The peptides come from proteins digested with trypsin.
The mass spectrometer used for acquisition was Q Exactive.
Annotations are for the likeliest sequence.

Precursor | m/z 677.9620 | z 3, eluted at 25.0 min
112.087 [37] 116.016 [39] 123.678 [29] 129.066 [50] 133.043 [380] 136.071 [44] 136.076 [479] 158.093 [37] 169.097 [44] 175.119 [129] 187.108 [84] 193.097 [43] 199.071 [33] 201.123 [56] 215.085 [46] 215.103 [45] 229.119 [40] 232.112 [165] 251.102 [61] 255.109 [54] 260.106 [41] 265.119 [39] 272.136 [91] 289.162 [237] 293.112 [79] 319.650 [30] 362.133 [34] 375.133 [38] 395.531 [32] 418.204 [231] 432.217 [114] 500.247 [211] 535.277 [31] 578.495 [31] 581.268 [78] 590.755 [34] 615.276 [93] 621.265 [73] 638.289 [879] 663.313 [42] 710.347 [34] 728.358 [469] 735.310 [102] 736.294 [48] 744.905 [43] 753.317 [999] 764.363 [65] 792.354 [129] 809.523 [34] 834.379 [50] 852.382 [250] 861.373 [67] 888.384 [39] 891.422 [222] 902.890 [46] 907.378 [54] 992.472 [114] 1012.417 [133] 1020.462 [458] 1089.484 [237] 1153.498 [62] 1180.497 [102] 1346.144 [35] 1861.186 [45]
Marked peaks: y1 = 175.12; y2 = 289.16; y3 = 418.20; y4 = 581.27; y5 = 638.29; y5++ = 319.65; y6 = 753.32; y7 = 852.38; y8 = 1012.42; b2 = 229.12; b4 = 500.25; b6 = 728.36; b7 = 891.42; b8 = 1020.46; b9 = 1180.50; b9++ = 590.76; y1-NH3 = 158.09; y2-NH3 = 272.14; y5-NH3 = 621.27; y6-H2O = 735.31; y6-NH3 = 736.29; y7-H2O = 834.38; b6-H2O = 710.35; a2 = 201.12; a8 = 992.47; int. VD-CO = 187.11; int. VD = 215.10; int. C(cam)V-CO = 232.11; int. C(cam)V = 260.11; int. YE-CO = 265.12; int. YE = 293.11; int. C(cam)VD = 375.13; immonium R-NH3 = 112.09; immonium C(cam) = 133.04; immonium Y = 136.08
Peptide: LN(deam)DRLDYEC(cam)VDGYENR, probability 0.90
PTMs: deamidation on N2 and carbamidomethylation on C9; Formula: C84H126N24O33S; Neutral mass: 2030.864 Da; Order not shown by the fragments: L1-N2, D3-R4, L5-D6